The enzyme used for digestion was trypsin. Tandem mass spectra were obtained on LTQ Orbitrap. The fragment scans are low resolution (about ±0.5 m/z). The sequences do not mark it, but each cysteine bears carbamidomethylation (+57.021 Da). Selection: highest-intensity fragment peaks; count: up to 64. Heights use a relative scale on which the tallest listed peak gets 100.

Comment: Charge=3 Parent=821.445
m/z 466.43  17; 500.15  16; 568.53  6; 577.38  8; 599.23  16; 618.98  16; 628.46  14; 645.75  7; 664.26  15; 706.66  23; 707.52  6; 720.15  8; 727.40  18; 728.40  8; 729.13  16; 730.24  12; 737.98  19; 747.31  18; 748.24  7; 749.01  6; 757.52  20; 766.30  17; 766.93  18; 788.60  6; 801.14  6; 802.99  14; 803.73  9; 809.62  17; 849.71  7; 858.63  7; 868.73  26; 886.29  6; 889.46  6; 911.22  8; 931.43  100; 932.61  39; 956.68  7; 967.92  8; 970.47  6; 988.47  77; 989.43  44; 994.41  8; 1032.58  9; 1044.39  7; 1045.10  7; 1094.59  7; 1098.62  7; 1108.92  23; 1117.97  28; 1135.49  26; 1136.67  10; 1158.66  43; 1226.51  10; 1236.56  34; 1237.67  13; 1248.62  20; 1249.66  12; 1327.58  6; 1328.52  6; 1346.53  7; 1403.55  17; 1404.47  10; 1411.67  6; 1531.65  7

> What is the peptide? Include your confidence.
1. VETGVLKPGM(ox)VVTFGPSGLTTEVK (highly likely, 95%)

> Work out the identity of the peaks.
577.38 y5
747.31 y7
931.43 y9
466.43 y9²⁺
988.47 y10
1135.49 y11
1236.56 y12
618.98 y12²⁺
868.73 y17²⁺
1117.97 y22²⁺
599.23 b6
727.40 b7
1226.51 b12
1327.58 b13
664.26 b13²⁺
737.98 b14²⁺
1531.65 b15
766.30 b15²⁺
858.63 b17²⁺
994.41 b20²⁺
1044.39 b21²⁺
1158.66 b23²⁺
970.47 y10-H2O
757.52 b15-H2O²⁺
728.40 b7 13C
748.24 y7 13C
989.43 y10 13C
1136.67 y11 13C
1237.67 y12 13C
1328.52 b13 13C

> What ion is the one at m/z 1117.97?
For m/z 1117.97, the assignment is y22²⁺: the last 22 residues (TGVLKPGMVVTFGPSGLTTEVK), charge 2+.

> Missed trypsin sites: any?
It has none.

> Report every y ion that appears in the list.
y5, y7, y9, y10, y11, y12, y17 and y22.

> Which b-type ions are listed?
b6, b7, b12, b13, b14, b15, b17, b20, b21 and b23.